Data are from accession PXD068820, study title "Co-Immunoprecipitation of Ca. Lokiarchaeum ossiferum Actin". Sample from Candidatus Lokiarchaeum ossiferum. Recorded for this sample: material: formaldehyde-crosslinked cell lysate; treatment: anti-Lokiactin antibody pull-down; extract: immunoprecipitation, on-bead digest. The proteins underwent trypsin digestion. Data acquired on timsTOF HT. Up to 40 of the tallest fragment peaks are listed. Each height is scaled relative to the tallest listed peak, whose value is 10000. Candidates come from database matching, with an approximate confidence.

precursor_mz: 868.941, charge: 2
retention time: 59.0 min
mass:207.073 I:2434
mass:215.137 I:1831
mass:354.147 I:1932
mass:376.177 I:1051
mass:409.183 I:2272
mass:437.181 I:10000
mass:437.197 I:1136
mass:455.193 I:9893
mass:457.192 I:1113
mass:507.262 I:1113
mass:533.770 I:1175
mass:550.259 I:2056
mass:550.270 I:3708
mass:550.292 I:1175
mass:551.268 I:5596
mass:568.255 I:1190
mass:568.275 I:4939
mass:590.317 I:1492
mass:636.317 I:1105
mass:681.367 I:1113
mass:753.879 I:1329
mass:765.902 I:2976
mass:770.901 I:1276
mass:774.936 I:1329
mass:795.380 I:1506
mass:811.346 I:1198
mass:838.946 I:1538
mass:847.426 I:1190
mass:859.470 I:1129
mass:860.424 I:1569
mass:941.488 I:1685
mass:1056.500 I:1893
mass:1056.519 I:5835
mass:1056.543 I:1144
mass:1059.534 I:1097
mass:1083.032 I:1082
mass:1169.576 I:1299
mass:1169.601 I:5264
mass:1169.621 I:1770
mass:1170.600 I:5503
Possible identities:
1) (carb)-YFTIIDAPGHADFVK [uncertain, 40%]
Marked peaks: {"y9": 941.49, "y10": 1056.52, "y11": 1169.60, "y14^2": 765.90, "b1": 207.07, "b2": 354.15, "b3": 455.19, "b4": 568.28, "b5": 681.37, "b3-H2O": 437.18, "b4-H2O": 550.27, "precursor-NH3^2": 860.42, "y11 iso1": 1170.60}